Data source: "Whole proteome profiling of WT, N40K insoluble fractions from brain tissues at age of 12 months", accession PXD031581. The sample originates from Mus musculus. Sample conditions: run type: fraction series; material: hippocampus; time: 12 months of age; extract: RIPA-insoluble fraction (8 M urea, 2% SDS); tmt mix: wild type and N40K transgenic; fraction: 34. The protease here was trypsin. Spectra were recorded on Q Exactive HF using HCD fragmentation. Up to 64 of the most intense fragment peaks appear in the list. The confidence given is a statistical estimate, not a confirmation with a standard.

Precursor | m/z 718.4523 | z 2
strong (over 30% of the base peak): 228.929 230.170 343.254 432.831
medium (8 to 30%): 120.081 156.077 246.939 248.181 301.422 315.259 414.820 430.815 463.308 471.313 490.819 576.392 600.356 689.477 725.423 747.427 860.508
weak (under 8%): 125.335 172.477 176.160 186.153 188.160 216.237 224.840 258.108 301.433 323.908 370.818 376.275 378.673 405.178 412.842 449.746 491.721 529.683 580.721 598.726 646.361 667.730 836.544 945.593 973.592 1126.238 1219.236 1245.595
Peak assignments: 120.081 -> immonium F | 230.170 -> tag ion | 315.259 -> a1+ | 343.254 -> b1+ | 376.275 -> y1+ | 405.178 -> internal-QEF | 463.308 -> y2+ | 471.313 -> b2+ | 576.392 -> y3+ | 600.356 -> b3+ | 689.477 -> y4+ | 747.427 -> b4+ | 836.544 -> y5+ | 860.508 -> b5+ | 945.593 -> a6+ | 973.592 -> b6+
Leading candidate: [TMT6plex]-LQEFLLSK[TMT6plex] (prob. 0.99)
PTMs: a TMT 6/10/11-plex tag on the N-terminus and a TMT 6/10/11-plex tag on K8
Mass error: +3.4 ppm
Share of listed intensity explained: 51%
Bonds covered: 7 of 7